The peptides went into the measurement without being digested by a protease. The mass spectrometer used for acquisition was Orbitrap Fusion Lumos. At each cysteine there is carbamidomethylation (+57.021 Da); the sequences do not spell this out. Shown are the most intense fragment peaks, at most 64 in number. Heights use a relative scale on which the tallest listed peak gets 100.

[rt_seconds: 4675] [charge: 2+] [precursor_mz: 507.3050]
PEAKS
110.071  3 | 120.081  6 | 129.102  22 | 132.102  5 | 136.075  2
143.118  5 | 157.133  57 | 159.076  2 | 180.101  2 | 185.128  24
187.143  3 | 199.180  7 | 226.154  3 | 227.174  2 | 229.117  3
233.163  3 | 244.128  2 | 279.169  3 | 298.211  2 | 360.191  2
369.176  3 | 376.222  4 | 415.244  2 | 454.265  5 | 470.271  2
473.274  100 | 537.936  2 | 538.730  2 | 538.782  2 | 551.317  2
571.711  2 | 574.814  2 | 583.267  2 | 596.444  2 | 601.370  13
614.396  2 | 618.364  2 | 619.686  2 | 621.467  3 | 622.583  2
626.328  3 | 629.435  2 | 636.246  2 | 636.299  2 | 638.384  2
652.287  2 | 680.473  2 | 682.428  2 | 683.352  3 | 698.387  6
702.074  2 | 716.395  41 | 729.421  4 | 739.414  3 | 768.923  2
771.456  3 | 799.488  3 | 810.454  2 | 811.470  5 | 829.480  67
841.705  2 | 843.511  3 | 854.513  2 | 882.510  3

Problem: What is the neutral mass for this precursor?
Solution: That works out to 1012.595 Da: (m/z − 1.00728) × 2.

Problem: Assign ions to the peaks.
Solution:
473.274	y4
829.480	y7
157.133	a2
716.395	y6
185.128	b2
601.370	y5
199.180	internal LL-28
120.081	immonium F
698.387	y6-18
811.470	y7-18
454.265	internal LDKP
132.102	y1
376.222	y3
229.117	internal LD
882.510	b8
279.169	y2
226.154	internal KP
415.244	y7^2
638.384	b6
854.513	a8
227.174	internal LL
244.128	internal DK
298.211	b3

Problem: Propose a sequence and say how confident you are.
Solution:
- ALLDKPPFL (0.99)

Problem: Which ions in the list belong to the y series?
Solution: y1, y2, y3, y4, y5, y6 and y7.